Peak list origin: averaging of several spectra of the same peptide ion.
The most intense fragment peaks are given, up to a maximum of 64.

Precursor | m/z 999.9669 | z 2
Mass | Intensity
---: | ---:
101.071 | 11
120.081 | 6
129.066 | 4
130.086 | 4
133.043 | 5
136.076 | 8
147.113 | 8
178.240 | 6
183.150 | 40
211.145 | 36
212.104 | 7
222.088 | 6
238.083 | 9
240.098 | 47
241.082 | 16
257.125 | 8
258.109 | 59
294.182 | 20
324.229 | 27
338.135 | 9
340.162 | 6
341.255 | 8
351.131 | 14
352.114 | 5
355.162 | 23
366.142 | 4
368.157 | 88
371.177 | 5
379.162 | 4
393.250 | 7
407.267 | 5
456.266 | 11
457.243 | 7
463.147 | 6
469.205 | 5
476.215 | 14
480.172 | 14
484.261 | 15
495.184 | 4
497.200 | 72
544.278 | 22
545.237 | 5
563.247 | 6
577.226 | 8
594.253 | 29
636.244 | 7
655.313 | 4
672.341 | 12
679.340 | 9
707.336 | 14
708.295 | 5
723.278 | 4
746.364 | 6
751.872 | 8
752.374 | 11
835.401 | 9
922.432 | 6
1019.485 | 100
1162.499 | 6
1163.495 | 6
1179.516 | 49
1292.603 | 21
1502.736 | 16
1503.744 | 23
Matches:
  Q(-17.03)QQEPLLC(+57.02)PSYQSYFK - secure, 99%
Mods: cyclisation to pyroglutamate on Q1 and carbamidomethylation on C8 | Monoisotopic mass: 1997.9193 Da | Intensity explained: 88% | Residues whose order the peaks leave open: Q1-Q2
Annotated peaks: {"147.113": "y1 +K", "294.182": "y2 +F", "457.243": "y3 +Y", "544.278": "y4 +S", "672.341": "y5 +Q", "835.401": "y6 +Y", "922.432": "y7 +S", "1019.485": "y8 +P", "1179.516": "y9 +C(+57.02)", "1292.603": "y10 +L", "1502.736": "y12 +PL", "751.872": "y12 2+", "240.098": "b2 +Q(-17.03)Q", "368.157": "b3 +Q", "497.200": "b4 +E", "594.253": "b5 +P", "707.336": "b6 +L", "130.086": "y1-NH3", "655.313": "y5-NH3", "1162.499": "y9-NH3", "222.088": "b2-H2O", "351.131": "b3-NH3", "480.172": "b4-NH3", "577.226": "b5-NH3", "212.104": "a2", "340.162": "a3", "469.205": "a4", "679.340": "a6", "183.150": "int. PL-CO", "211.145": "int. PL", "257.125": "int. QQ", "258.109": "int. QE", "324.229": "int. PLL", "355.162": "int. QEP", "371.177": "int. LC(+57.02)P", "379.162": "int. SYQ", "476.215": "int. PSYQ", "484.261": "int. PLLC(+57.02)", "563.247": "int. PSYQS", "101.071": "imm(Q)", "120.081": "imm(F)", "133.043": "imm(C(cam))", "136.076": "imm(Y)", "752.374": "y12 2+ isotope", "1163.495": "y9-NH3 isotope", "1503.744": "y12 isotope"}

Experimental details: The sample derives from Homo sapiens. Fragmentation = HCD.